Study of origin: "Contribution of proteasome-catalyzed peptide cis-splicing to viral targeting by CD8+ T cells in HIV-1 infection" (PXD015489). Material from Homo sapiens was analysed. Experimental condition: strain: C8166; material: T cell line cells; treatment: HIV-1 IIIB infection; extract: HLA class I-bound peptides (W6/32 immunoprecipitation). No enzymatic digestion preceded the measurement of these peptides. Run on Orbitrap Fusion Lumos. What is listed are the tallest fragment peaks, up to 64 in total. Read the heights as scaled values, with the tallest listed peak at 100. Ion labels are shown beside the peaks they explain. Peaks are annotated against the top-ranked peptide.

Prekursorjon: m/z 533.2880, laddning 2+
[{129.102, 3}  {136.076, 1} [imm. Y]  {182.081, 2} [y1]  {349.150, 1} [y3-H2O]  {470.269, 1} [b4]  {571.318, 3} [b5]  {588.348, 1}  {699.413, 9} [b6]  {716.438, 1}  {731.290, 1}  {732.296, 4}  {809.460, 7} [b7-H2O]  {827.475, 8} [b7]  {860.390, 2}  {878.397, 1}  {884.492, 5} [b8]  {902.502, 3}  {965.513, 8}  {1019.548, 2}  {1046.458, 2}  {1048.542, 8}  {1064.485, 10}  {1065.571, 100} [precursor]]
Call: REALTKQGY
Posterior probability: 99%
Not ruled out: none
Mods: none
Elemental formula: C46H76N14O15
Monoisotopic mass: 1064.5615 Da
Precursor error: -0.0 ppm
Cleavages seen: 5 of 8
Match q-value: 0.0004
From protein: S-adenosyl-L-methionine-dependent tRNA 4-demethylwyosine synthase TYW1 (TYW1, Q9NV66)
Protein's organism: Homo sapiens
Observed mass: 1064.561 Da
Residues the ladder does not order: R1-L4